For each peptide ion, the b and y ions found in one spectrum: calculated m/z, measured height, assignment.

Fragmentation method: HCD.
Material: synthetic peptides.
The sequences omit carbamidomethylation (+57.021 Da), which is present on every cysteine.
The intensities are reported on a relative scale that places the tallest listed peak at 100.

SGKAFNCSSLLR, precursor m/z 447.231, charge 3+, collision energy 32
145.0608 7 b2
175.1190 34 y1
201.1472 2 y3 2+
273.1557 7 b3
288.2030 34 y2
303.1557 9 b6 2+
344.1928 13 b4
368.1945 2 y6 2+
383.1711 4 b7 2+
401.2871 34 y3
488.3191 100 y4
491.2613 18 b5
575.3511 65 y5
605.3042 10 b6
735.3818 16 y6
765.3348 1 b7
849.4247 2 y7
996.4931 1 y8

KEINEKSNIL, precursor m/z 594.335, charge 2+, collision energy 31
132.1019 14 y1
245.1860 30 y2
258.1448 34 b2
371.2289 64 b3
472.2458 80 b8 2+
485.2718 23 b4
528.7878 100 b9 2+
574.3559 32 y5
614.3144 86 b5
703.3985 20 y6
742.4094 59 b6
817.4414 61 y7
829.4414 27 b7
930.5255 64 y8
943.4843 82 b8
1056.5684 16 b9
1059.5681 52 y9

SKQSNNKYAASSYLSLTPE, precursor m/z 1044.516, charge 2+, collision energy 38
148.0604 4 y1
216.1343 13 b2
245.1132 100 y2
344.1928 9 b3
346.1609 11 y3
431.2249 3 b4
511.2567 1 b9 2+
545.2678 4 b5
546.7753 2 b10 2+
590.2913 1 b11 2+
633.8073 2 b12 2+
659.3107 5 b6
715.3389 1 b13 2+
787.4057 5 b7
922.4629 1 b17 2+
950.4690 3 b8
1021.5061 4 b9
1092.5432 4 b10
1179.5753 2 b11
1266.6073 1 b12
1429.6707 1 b13

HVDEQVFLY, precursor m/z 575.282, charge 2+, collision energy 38
182.0812 28 y1
237.1346 26 b2
295.1652 16 y2
305.1350 7 b5 2+
352.1616 12 b3
481.2041 19 b4
609.2627 100 b5
708.3311 84 b6
855.3995 20 b7
968.4836 1 b8

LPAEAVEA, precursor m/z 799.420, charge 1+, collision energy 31
211.1441 27 b2
219.0975 10 y2
282.1812 32 b3
411.2238 67 b4
482.2609 100 b5
581.3293 68 b6
686.3356 16 y7
710.3719 36 b7

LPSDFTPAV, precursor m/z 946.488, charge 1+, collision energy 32
189.1234 9 y2
211.1441 22 b2
286.1761 100 y3
298.1761 12 b3
387.2238 37 y4
413.2031 52 b4
560.2715 45 b5
661.3192 73 b6
758.3719 4 b7
833.4039 8 y8

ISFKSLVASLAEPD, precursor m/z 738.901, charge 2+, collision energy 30
134.0448 5 y1
201.1234 2 b2
231.0975 100 y2
360.1401 2 y3
423.7578 1 b8 2+
467.2738 2 b9 2+
523.8159 2 b10 2+
559.3344 1 b11 2+
676.4028 3 b6
775.4713 5 b7
846.5084 6 b8
933.5404 7 b9
1046.6245 5 b10
1117.6616 4 b11
1246.7042 10 b12

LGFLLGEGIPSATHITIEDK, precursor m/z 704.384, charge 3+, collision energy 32
147.1128 9 y1
171.1128 13 b2
262.1397 16 y2
318.1812 86 b3
391.1823 7 y3
428.2322 2 y7 2+
431.2653 26 b4
478.7560 2 y8 2+
504.2664 4 y4
514.2745 2 y9 2+
544.3494 3 b5
557.7906 6 y10 2+
601.3708 1 b6
605.3141 15 y5
606.3170 100 y11 2+
662.8590 3 y12 2+
691.3698 6 y13 2+
718.3981 9 y6
755.8910 2 y14 2+
784.4017 10 y15 2+
787.4349 2 b8
804.4432 1 b16 2+
840.9438 5 y16 2+
855.4570 9 y7
897.4858 1 y17 2+
900.5189 1 b9
956.5048 7 y8
1027.5419 5 y9
1114.5739 7 y10
1211.6266 89 y11
1381.7322 2 y13
1567.7963 1 y15

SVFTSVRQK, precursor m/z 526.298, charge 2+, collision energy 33
147.1128 3 y1
187.1077 38 b2
309.1901 3 y5 2+
334.1761 7 b3
359.7140 10 y6 2+
431.2725 7 y3
433.2481 52 y7 2+
435.2238 2 b4
482.7823 4 y8 2+
530.3409 11 y4
617.3729 50 y5
718.4206 73 y6
777.4254 2 b7
865.4890 100 y7
905.4839 1 b8

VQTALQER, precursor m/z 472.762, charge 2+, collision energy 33
175.1190 28 y1
228.1343 26 b2
273.1557 2 y4 2+
304.1616 5 y2
329.1819 2 b3
359.1981 3 y6 2+
400.2191 2 b4
432.2201 14 y3
545.3042 16 y4
616.3413 20 y5
717.3890 100 y6
845.4476 8 y7